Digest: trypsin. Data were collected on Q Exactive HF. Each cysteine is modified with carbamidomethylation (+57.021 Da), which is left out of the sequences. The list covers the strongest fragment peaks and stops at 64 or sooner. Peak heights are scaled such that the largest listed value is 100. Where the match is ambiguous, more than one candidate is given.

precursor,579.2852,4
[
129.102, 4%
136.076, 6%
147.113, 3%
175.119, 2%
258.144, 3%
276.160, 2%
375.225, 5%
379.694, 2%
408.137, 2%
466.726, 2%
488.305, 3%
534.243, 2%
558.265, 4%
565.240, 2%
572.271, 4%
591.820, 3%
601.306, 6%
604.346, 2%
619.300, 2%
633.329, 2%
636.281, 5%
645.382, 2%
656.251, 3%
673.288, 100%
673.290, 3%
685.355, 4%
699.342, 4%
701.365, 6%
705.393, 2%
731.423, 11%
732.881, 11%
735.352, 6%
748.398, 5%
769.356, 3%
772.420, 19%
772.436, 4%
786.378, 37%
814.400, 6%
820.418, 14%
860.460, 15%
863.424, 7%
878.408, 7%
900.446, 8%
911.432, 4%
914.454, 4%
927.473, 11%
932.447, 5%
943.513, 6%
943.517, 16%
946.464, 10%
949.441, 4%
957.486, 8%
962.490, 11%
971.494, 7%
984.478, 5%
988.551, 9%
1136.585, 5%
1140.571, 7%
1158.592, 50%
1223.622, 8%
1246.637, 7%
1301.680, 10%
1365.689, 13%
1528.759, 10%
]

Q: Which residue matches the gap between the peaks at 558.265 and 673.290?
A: Here the gap is 115.025, a match for aspartate (D) with its residue mass of 115.027.

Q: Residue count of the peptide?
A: 20 residues.

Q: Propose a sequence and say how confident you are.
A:
1. TREGNDLYTEM[Oxidation]KESGVIVEK: 0.99

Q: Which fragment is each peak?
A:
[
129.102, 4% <y1-H2O>
136.076, 6% <imm(Y)>
147.113, 3% <y1>
175.119, 2% <unknown>
258.144, 3% <y2-H2O>
276.160, 2% <y2>
375.225, 5% <y3>
379.694, 2% <unknown>
408.137, 2% <unknown>
466.726, 2% <unknown>
488.305, 3% <y4>
534.243, 2% <unknown>
558.265, 4% <b5>
565.240, 2% <unknown>
572.271, 4% <unknown>
591.820, 3% <unknown>
601.306, 6% <unknown>
604.346, 2% <unknown>
619.300, 2% <unknown>
633.329, 2% <unknown>
636.281, 5% <unknown>
645.382, 2% <unknown>
656.251, 3% <b6-NH3>
673.288, 100% <unknown>
673.290, 3% <b6>
685.355, 4% <unknown>
699.342, 4% <unknown>
701.365, 6% <unknown>
705.393, 2% <unknown>
731.423, 11% <y7>
732.881, 11% <unknown>
735.352, 6% <unknown>
748.398, 5% <unknown>
769.356, 3% <b7-NH3>
772.420, 19% <unknown>
772.436, 4% <unknown>
786.378, 37% <b7>
814.400, 6% <unknown>
820.418, 14% <unknown>
860.460, 15% <y8>
863.424, 7% <unknown>
878.408, 7% <unknown>
900.446, 8% <unknown>
911.432, 4% <unknown>
914.454, 4% <unknown>
927.473, 11% <unknown>
932.447, 5% <unknown>
943.513, 6% <unknown>
943.517, 16% <unknown>
946.464, 10% <unknown>
949.441, 4% <b8>
957.486, 8% <unknown>
962.490, 11% <unknown>
971.494, 7% <unknown>
984.478, 5% <unknown>
988.551, 9% <y9>
1136.585, 5% <unknown>
1140.571, 7% <unknown>
1158.592, 50% <unknown>
1223.622, 8% <unknown>
1246.637, 7% <y11-H2O>
1301.680, 10% <unknown>
1365.689, 13% <y12>
1528.759, 10% <y13>
]

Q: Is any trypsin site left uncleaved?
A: The enzyme failed to cut after R2 and K12, giving a count of 2.